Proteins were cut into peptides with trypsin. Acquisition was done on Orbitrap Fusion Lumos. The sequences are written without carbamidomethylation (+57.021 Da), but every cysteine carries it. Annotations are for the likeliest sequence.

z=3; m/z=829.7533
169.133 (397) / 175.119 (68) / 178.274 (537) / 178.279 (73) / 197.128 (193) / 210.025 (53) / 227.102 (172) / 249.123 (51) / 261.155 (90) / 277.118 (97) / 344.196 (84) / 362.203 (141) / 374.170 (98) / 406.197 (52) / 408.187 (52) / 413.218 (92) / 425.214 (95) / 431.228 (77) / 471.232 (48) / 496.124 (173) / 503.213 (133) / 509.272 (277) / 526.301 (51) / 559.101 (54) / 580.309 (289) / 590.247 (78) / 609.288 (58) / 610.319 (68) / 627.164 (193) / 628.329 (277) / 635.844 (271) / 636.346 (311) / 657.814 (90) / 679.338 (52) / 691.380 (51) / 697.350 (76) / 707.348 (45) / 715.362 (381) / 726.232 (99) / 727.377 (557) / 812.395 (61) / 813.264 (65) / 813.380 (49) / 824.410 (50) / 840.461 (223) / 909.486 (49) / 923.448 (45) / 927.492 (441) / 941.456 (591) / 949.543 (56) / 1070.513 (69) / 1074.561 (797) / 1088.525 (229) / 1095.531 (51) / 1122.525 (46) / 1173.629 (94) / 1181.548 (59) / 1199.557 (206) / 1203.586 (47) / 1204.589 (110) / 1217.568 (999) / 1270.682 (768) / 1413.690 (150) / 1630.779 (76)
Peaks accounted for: 261.155 = y2 | 362.203 = y3 | 509.272 = y4 | 580.309 = y5 | 727.377 = y6 | 840.461 = y7 | 927.492 = y8 | 1074.561 = y9 | 1173.629 = y10 | 1270.682 = y11 | 635.844 = y11++ | 628.329 = b5 | 715.362 = b6 | 941.456 = b8 | 471.232 = b8++ | 1088.525 = b9 | 1217.568 = b10 | 609.288 = b10++ | 657.814 = b11++ | 1413.690 = b12 | 707.348 = b12++ | 344.196 = y3-H2O | 909.486 = y8-H2O | 249.123 = b4-H2O++ | 610.319 = b5-H2O | 697.350 = b6-H2O | 923.448 = b8-H2O | 1070.513 = b9-H2O | 1199.557 = b10-H2O | 169.133 = internal PV-CO | 197.128 = internal PV | 227.102 = internal PE | 277.118 = internal EF | 374.170 = internal PEF | 431.228 = internal PVFS | 503.213 = internal PEFE | 691.380 = internal PVFSLF | 636.346 = y11++ iso1
Candidates: {"[Acetyl]-KQDTISPEFEPVFSLFAFTNK": "moderate"}